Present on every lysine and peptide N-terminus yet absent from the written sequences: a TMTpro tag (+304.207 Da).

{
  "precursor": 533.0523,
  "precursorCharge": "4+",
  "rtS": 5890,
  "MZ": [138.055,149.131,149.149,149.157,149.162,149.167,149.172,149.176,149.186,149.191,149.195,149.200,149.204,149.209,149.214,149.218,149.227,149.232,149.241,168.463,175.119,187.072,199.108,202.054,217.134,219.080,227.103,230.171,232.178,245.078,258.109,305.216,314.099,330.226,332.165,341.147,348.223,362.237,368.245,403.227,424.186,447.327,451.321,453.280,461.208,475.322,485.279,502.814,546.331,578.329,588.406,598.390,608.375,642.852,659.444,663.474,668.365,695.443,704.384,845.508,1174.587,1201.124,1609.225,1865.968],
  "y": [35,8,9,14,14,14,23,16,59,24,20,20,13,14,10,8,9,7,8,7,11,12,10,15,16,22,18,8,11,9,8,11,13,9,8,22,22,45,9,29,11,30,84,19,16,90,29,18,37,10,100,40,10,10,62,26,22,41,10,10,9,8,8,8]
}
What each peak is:
y1	175.12
internal AAD	258.11
intact tag	305.22
b1	362.24
a2	447.33
y6-CH4SO(2+)	453.28
b2	475.32
y6(2+)	485.28
y8-CH4SO(2+)	546.33
y8(2+)	578.33
b3	588.41
y9(2+)	642.85
b4	659.44
b6	845.51
Possible identities: {"GILAADESVGSM[Oxidation]AKR": "almost certain"}
Modified residues: oxidation on M12; Molecular formula: C78[13C]14H159N21[15N]4O29S; Theoretical neutral mass: 2128.1807 Da; Share of listed intensity explained: 35%; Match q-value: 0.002; From protein: Fructose-bisphosphate aldolase C (Aldoc, P05063); Location: 29-43; Protein's organism: Mus musculus; Observed mass: 2128.180 Da; Residues the ladder does not order: A5-D6, S8-V9, G10-K14

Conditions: organism=Mus musculus. The study asks whether chronic fluoxetine treatment in young adulthood changes the synaptic proteome of the cerebral cortex in the Ts65Dn Down syndrome mouse model compared with euploid littermates. Male trisomic and euploid mice received fluoxetine or water from 28 to 88 days of age (4 per group), and synaptic fractions were compared by multiplexed quantitative proteomics. Experimental condition: strain: Ts65Dn x B6C3F1 offspring; material: cerebral cortex synaptic fraction; extract: Triton-insoluble synaptic fraction. The digest was prepared with trypsin. Which instrument? Orbitrap Fusion.